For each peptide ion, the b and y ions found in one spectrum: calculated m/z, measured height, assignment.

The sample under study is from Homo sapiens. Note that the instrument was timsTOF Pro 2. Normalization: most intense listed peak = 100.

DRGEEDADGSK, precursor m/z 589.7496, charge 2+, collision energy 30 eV
234.145 28 y2
291.166 100 y3
406.193 46 y4
458.199 49 b4
477.230 51 y5
587.242 36 b5
592.257 60 y6
702.269 64 b6
773.306 27 b7
888.333 72 b8
945.354 47 b9
1032.386 35 b10

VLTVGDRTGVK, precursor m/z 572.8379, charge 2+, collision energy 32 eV
213.160 100 b2
246.181 74 y2
314.207 100 b3
413.276 61 b4
732.400 40 y7
831.468 32 y8
932.516 42 y9
1045.600 19 y10

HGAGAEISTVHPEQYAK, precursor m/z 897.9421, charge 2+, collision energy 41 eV
509.272 45 y4
523.226 100 b6
636.310 51 b7
638.314 49 y5
723.342 92 b8
735.367 61 y6
824.390 55 b9
872.426 24 y7
923.458 20 b10
1060.517 55 b11

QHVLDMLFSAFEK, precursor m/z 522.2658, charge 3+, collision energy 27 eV
266.125 36 b2
276.155 64 y2
365.193 100 b3
423.224 83 y3
478.277 97 b4
494.261 32 y4
581.293 57 y5
593.304 33 b5
724.345 57 b6
728.361 79 y6
837.429 92 b7
841.445 64 y7
972.486 17 y8

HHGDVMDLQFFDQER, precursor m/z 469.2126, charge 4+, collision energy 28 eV
275.125 100 b2
396.658 71 b7 2+
432.220 100 y3
447.173 45 b4
546.242 77 b5
547.247 82 y4
677.282 48 b6
694.315 34 y5
792.309 74 b7
841.384 50 y6
905.393 51 b8

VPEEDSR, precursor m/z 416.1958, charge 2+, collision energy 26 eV
326.171 50 b3
377.178 61 y3
506.221 100 y4
635.263 84 y5
732.316 37 y6

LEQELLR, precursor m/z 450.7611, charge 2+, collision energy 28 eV
243.134 9 b2
288.203 17 y2
371.193 17 b3
401.287 16 y3
500.235 12 b4
530.330 63 y4
613.319 20 b5
658.388 100 y5
787.431 77 y6

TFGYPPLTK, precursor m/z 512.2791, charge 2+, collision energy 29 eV
248.160 10 y2
249.123 31 b2
306.145 19 b3
361.245 12 y3
458.297 26 y4
469.208 3 b4
555.350 100 y5
718.413 18 y6
775.435 25 y7
922.503 6 y8

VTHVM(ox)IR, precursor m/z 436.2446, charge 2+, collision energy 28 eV
288.203 86 y2
338.182 55 b3
435.238 68 y3
437.251 49 b4
534.307 100 y4
584.286 16 b5
671.366 91 y5
772.413 53 y6

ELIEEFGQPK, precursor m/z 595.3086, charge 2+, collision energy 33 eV
243.134 88 b2
356.218 61 b3
429.246 100 y4
576.314 76 y5
705.357 82 y6
834.399 42 y7
947.483 15 y8

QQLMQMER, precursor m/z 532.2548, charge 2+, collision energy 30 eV
257.124 31 b2
304.162 29 y2
370.208 19 b3
435.202 42 y3
501.249 35 b4
563.261 55 y4
694.301 93 y5
807.385 100 y6
935.444 16 y7

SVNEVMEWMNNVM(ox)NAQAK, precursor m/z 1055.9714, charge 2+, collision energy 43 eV
346.208 38 y3
417.246 24 y4
430.193 34 b4
529.262 100 b5
531.289 22 y5
660.302 44 b6
678.324 10 y6
789.345 37 b7
891.435 22 y8
975.424 8 b8
1005.478 19 y9
1106.464 37 b9
1136.519 27 y10